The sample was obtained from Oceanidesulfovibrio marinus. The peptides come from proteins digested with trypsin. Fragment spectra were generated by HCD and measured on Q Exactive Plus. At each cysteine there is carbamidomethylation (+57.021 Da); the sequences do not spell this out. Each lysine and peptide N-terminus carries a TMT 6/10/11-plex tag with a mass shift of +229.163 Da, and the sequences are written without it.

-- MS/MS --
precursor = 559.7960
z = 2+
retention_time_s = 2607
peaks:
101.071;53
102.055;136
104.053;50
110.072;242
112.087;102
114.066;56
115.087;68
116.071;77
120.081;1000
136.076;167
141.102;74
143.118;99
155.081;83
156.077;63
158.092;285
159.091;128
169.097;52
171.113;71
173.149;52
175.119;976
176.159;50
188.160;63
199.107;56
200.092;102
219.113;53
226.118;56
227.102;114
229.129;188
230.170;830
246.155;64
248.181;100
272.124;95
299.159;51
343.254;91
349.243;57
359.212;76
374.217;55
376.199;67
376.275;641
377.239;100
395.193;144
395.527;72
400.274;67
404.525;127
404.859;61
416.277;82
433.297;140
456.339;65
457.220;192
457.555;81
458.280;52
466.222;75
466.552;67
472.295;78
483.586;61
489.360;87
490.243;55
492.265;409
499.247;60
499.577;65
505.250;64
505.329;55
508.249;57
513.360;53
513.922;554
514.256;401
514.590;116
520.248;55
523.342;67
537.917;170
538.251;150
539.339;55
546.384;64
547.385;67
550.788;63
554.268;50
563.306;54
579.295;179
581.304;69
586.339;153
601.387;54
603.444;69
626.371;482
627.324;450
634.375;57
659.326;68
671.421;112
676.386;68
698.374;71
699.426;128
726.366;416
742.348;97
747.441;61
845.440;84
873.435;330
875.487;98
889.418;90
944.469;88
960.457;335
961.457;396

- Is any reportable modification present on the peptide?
  Yes, the peptide is modified: deamidation on N2.

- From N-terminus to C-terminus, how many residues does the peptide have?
  Length: 7 residues.

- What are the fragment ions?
  - imm R-NH3, 112.087
- imm F, 120.081
- y1-NH3+, 158.092
- y1+, 175.119
- y2-NH3+, 229.129
- whole tag, 230.170
- y2+, 246.155
- a1+, 349.243
- y3-NH3+, 376.199
- b1+, 377.239
- b2+, 492.265
- precursor-H2O++, 550.788
- b3+, 579.295
- y5+, 627.324
- a4+, 698.374
- b4+, 726.366
- y6+, 742.348
- a5+, 845.440
- b5+, 873.435
- b6+, 944.469

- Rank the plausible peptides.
  FN[Deamidated]SFFAR, 0.98

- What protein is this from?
  Carrier domain-containing protein (E8L03_10420, A0ABX6NFG6), residues 781 to 787; number of other genes with the same peptide: 1.

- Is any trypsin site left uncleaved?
  None.